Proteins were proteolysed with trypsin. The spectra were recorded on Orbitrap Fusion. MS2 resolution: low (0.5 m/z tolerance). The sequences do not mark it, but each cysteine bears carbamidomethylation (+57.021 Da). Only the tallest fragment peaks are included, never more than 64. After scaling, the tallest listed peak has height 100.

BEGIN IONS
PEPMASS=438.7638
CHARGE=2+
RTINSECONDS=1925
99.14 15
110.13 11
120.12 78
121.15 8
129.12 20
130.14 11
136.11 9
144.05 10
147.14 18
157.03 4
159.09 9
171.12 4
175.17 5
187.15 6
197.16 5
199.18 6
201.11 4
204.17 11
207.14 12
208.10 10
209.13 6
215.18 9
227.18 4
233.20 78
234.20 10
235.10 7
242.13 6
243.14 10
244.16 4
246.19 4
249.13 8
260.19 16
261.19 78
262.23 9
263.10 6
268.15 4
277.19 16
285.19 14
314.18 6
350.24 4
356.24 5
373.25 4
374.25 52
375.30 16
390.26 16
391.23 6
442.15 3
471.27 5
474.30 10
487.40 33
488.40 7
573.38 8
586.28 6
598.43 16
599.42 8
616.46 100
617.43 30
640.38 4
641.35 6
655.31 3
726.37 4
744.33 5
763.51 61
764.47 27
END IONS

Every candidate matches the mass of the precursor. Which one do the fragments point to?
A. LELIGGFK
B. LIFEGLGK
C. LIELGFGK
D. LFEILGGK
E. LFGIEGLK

Candidate D. How many b and y ions match? 6 for A, 6 for B, 6 for C, 10 for D and 6 for E.

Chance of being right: 99%
Peak labels:
  120.12 imm(F)
  129.12 y1-H2O
  147.14 y1
  187.15 y2-NH3
  204.17 y2
  233.20 a2
  243.14 y3-H2O or b2-H2O
  261.19 y3 or b2
  356.24 y4-H2O
  374.25 y4
  375.30 y4 13C
  390.26 b3
  487.40 y5
  488.40 y5 13C
  598.43 b5-H2O or y6-H2O
  616.46 y6 or b5
  763.51 y7
  764.47 y7 13C